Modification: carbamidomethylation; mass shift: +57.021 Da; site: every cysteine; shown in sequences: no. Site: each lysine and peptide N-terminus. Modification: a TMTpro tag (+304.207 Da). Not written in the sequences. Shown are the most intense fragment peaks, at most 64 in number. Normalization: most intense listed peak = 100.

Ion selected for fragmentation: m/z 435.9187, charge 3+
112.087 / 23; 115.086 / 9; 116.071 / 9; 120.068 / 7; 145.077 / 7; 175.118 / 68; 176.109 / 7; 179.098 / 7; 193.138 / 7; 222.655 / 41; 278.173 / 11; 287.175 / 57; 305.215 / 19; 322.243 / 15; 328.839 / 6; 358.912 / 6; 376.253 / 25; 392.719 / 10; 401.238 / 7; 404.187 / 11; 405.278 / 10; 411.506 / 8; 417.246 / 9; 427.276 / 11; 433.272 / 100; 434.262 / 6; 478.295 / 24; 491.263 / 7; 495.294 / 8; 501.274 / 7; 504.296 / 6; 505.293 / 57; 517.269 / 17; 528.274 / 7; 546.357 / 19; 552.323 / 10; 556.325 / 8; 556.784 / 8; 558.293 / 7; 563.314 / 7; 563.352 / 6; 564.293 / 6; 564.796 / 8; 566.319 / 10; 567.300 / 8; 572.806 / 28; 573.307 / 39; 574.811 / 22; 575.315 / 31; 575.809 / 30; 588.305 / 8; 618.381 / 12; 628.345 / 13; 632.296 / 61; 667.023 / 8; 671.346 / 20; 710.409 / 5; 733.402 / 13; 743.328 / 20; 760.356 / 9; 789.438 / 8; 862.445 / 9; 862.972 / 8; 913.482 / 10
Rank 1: AELDELRR
Reliability: 99%
PTMs: only the fixed ones
Calculated mass: 1304.7373 Da
Precursor error: -2.3 ppm
Bond coverage: 6 of 7
Protein: Huntingtin-interacting protein 1 (HIP1, O00291)
Residues: 435-442
Protein's organism: Homo sapiens
Observed mass: 1304.734 Da
Residues the ladder does not order: L6-R7
Ion assignments:
112.087 / 23 imm R-NH3; 115.086 / 9 unknown; 116.071 / 9 unknown; 120.068 / 7 unknown; 145.077 / 7 unknown; 175.118 / 68 y1; 176.109 / 7 unknown; 179.098 / 7 unknown; 193.138 / 7 unknown; 222.655 / 41 y3^2; 278.173 / 11 y4-H2O^2; 287.175 / 57 y4^2; 305.215 / 19 intact tag; 322.243 / 15 unknown; 328.839 / 6 unknown; 358.912 / 6 unknown; 376.253 / 25 b1; 392.719 / 10 y6-NH3^2; 401.238 / 7 unknown; 404.187 / 11 unknown; 405.278 / 10 unknown; 411.506 / 8 unknown; 417.246 / 9 unknown; 427.276 / 11 y3-NH3; 433.272 / 100 unknown; 434.262 / 6 unknown; 478.295 / 24 unknown; 491.263 / 7 unknown; 495.294 / 8 unknown; 501.274 / 7 unknown; 504.296 / 6 unknown; 505.293 / 57 b2; 517.269 / 17 unknown; 528.274 / 7 unknown; 546.357 / 19 unknown; 552.323 / 10 unknown; 556.325 / 8 y4-NH3; 556.784 / 8 unknown; 558.293 / 7 unknown; 563.314 / 7 unknown; 563.352 / 6 unknown; 564.293 / 6 unknown; 564.796 / 8 unknown; 566.319 / 10 b7^2; 567.300 / 8 unknown; 572.806 / 28 unknown; 573.307 / 39 unknown; 574.811 / 22 unknown; 575.315 / 31 unknown; 575.809 / 30 unknown; 588.305 / 8 unknown; 618.381 / 12 b3; 628.345 / 13 unknown; 632.296 / 61 unknown; 667.023 / 8 unknown; 671.346 / 20 y5-NH3; 710.409 / 5 unknown; 733.402 / 13 b4; 743.328 / 20 unknown; 760.356 / 9 unknown; 789.438 / 8 unknown; 862.445 / 9 b5; 862.972 / 8 unknown; 913.482 / 10 y7-NH3

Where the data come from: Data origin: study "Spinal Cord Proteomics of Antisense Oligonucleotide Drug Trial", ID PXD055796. The origin of the sample is Homo sapiens. Conditions of this sample: run type: fraction series; material: spinal cord tissue; extract: high-pH reversed-phase peptide fraction; fraction: 49. Peptides were produced with trypsin as the protease. The fragmentation method was HCD, and the measurements were made on Orbitrap Astral.